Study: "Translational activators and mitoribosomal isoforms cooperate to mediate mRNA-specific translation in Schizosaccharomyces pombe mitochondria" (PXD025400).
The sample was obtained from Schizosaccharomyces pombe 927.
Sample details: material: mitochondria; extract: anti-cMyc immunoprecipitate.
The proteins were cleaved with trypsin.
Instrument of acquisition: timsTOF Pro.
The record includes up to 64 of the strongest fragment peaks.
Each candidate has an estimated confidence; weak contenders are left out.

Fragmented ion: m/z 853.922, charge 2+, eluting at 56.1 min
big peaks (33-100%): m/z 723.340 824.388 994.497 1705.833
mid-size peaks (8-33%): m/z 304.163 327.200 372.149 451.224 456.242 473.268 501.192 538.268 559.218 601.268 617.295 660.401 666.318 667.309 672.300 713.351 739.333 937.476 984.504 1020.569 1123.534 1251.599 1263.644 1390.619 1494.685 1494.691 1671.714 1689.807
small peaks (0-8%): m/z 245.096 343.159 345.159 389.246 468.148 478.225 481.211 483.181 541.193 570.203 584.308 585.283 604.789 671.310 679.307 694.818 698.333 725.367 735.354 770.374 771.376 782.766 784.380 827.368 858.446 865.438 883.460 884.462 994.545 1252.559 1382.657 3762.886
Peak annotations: 304.163 -> y2 +ER, 451.224 -> y3 +F, 538.268 -> y4 +S, 666.318 -> y5 +Q, 723.340 -> y6 +G, 824.388 -> y7 +T, 937.476 -> y8 +I, 994.497 -> y9 +G, 1123.534 -> y10 +E, 1251.599 -> y11 +Q, 1494.685 -> y13 +NE, 327.200 -> b3 +VIN, 456.242 -> b4 +E, 584.308 -> b5 +Q, 713.351 -> b6 +E, 770.374 -> b7 +G, 883.460 -> b8 +I, 984.504 -> b9 +T, 617.295 -> y11-H2O++, 739.333 -> y13-NH3++, 865.438 -> b8-H2O, 372.149 -> int NEQ, 501.192 -> int NEQE, 884.462 -> b8 isotope
Proposed sequence: VINEQEGITGQSFER 0.99
Modifications: none
Molecular formula: C72H115N21O27
Calculated monoisotopic mass: 1705.8271 Da
Matched intensity: 54%
Bond coverage: 12 of 14
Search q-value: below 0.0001
From protein: SAGA complex/transcription factor TFIID complex subunit Taf5 (taf5, O13282)
Location: 200-214
Measured neutral mass: 1705.829 Da